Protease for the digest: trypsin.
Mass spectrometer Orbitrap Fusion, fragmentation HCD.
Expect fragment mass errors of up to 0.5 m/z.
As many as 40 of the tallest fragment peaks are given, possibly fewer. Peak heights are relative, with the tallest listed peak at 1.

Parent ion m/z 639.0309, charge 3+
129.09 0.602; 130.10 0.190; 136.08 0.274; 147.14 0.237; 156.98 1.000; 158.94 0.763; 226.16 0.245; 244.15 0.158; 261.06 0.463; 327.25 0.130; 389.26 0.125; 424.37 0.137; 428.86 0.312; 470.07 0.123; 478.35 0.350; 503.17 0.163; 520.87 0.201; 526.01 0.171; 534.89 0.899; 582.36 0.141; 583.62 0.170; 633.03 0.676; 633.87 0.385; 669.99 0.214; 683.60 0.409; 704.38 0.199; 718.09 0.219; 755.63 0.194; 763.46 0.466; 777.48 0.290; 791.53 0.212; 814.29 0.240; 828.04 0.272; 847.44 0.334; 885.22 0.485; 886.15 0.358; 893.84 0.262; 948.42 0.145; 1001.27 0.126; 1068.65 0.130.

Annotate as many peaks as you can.
129.09 → a1 or y1-H2O
136.08 → b2++
147.14 → y1
244.15 → y2-NH3
261.06 → y2
389.26 → b10+++
424.37 → y8++
428.86 → b7++
478.35 → b8++
526.01 → b9-H2O++
534.89 → b9++
583.62 → b10++
683.60 → b12++
718.09 → b13-H2O++
777.48 → b14++
828.04 → b15++
847.44 → y8
885.22 → b16++
1068.65 → b9

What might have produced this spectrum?
1) RIRMGLEVIPVTSTTNK - almost certain, 99%

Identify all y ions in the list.
y1, y2 and y8.